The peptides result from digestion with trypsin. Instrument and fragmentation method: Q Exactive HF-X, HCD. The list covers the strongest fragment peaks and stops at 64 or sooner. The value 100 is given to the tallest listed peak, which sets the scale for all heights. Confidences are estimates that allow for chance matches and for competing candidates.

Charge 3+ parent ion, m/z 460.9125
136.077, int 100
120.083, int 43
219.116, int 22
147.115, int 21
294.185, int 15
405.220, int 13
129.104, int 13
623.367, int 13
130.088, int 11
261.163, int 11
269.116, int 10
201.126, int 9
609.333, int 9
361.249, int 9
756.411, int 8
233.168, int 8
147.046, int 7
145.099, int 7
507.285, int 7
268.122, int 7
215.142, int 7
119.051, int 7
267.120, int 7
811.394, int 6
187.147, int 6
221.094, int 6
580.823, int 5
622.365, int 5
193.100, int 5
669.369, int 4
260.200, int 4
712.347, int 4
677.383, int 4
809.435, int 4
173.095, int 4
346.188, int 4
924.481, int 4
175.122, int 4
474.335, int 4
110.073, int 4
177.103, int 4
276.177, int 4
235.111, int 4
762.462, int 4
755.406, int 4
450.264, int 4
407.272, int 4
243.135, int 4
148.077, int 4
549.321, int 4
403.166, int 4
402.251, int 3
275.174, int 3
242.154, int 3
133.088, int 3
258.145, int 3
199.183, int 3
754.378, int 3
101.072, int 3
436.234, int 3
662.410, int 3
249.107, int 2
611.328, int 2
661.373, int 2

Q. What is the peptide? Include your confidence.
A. YGFGGHNAAVIFK (confidence 99%)

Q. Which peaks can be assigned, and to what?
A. 147.115 = y1, 294.185 = y2, 407.272 = y3, 762.462 = y7, 450.264 = y8²⁺, 507.285 = y10²⁺, 580.823 = y11²⁺, 609.333 = y12²⁺, 221.094 = b2, 129.104 = y1-H2O, 130.088 = y1-NH3, 193.100 = a2, 233.168 = int. IF-CO, 242.154 = int. AAV, 261.163 = int. IF, 110.073 = H immonium, 120.083 = F immonium, 136.077 = Y immonium

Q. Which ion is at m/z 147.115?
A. For m/z 147.115, the assignment is y1: the last residue (K), charge 1+.

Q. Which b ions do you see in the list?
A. b2.